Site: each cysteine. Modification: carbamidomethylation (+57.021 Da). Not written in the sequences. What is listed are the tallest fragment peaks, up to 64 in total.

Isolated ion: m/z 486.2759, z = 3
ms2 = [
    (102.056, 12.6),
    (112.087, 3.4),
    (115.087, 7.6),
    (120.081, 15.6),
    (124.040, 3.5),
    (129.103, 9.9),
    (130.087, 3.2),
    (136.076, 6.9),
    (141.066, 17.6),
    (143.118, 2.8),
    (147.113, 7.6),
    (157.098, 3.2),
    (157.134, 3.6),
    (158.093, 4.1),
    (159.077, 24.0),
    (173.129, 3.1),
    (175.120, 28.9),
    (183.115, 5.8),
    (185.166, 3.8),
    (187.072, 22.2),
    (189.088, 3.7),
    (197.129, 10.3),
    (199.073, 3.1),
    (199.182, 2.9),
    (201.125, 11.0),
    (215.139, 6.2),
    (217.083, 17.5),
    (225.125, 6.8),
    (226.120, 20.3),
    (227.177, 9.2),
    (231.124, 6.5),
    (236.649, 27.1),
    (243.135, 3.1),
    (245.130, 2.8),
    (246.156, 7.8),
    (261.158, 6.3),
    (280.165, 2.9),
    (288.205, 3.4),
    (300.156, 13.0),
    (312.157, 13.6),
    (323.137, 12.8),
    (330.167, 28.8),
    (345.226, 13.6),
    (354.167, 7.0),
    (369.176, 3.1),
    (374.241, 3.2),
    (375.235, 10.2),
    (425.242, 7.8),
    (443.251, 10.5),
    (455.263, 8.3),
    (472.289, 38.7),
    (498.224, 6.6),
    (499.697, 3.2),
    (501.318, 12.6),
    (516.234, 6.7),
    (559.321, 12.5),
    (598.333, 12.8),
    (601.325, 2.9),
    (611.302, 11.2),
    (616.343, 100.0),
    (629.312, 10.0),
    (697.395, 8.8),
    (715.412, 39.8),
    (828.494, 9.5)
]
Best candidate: GEISELLVGSPSIR
Posterior probability: 99%
Modifications: none
Monoisotopic mass: 1455.7933 Da
Mass error: +8.6 ppm
Neutral mass: 1455.806 Da
Assigned peaks:
616.343	y6
715.412	y7
472.289	y4
175.120	y1
330.167	int(EIS)
236.649	y4²⁺
159.077	a2
187.072	b2
217.083	int(SE)
312.157	int(EIS-H2O)
300.156	b3
598.333	y6-H2O
102.056	imm. E
559.321	y5
611.302	b6-H2O
201.125	int(IS)
443.251	int(ISEL)
375.235	y3
629.312	b6
129.103	int(VG-CO)
828.494	y8
227.177	int(LL)
697.395	y7-H2O
455.263	y4-NH3
225.125	int(EI-H2O)
516.234	b5
498.224	b5-H2O
215.139	int(EI-CO)
183.115	int(IS-H2O)
158.093	y1-NH3
189.088	int(SE-CO)
112.087	imm. R-NH3
288.205	y2
157.098	int(VG)
199.073	int(SE-H2O)
369.176	b4-H2O
173.129	int(IS-CO)
243.135	int(EI)
199.182	int(LL-CO)
280.165	y5²⁺
601.325	a6

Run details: The biological source of the sample is Homo sapiens. Sample conditions: method: Q Exactive, LC-MS/MS. The protease here was trypsin. Note that fragmentation was by HCD.